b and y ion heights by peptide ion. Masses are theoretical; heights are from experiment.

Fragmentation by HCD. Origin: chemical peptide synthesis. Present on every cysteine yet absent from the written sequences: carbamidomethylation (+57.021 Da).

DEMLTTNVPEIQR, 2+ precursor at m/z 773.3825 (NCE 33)
175.1190 187 y1
245.0768 805 b2
303.1775 70 y2
376.1173 411 b3
416.2616 111 y3
489.2014 66 b4
545.3042 23 y4
590.2490 41 b5
642.3569 999 y5
741.4254 224 y6
855.4683 312 y7
904.4081 43 b8
956.5160 529 y8
1057.5636 841 y9
1170.6477 255 y10
1301.6882 36 y11

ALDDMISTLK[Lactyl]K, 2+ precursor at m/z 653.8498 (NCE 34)
147.1128 144 y1
185.1284 515 b2
300.1554 131 b3
347.2289 732 y2
415.1823 206 b4
460.3130 190 y3
546.2228 110 b5
561.3607 279 y4
648.3926 999 y5
659.3069 21 b6
761.4767 581 y6
892.5172 234 y7
1007.5442 297 y8
1122.5710 735 y9

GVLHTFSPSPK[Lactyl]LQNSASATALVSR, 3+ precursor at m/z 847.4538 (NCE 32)
175.1190 385 y1
262.1510 539 y2
270.1812 363 b3
328.1818 29 b6++
361.2194 357 y3
407.2401 87 b4
463.7402 8 b9++
474.3035 219 y4
508.2878 265 b5
512.2665 32 b10++
538.7884 14 y11++
545.3406 253 y5
602.8177 18 y12++
612.3246 305 b11++
646.3882 446 y6
655.3562 194 b6
659.3597 18 y13++
668.8666 123 b12++
717.4254 303 y7
732.8959 88 b13++
742.3882 584 b7
804.4574 815 y8
807.9441 219 y15++
833.4334 190 b15++
839.4410 102 b8
851.4601 40 y16++
875.4945 701 y9
899.9865 34 y17++
926.4730 501 b9
962.5266 746 y10
1023.5258 10 b10
1067.5605 38 y20++
1076.5695 999 y11
1090.5709 4 b21++
1204.6281 474 y12
1223.6418 427 b11
1317.7122 240 y13
1336.7260 94 b12
1464.7845 49 b13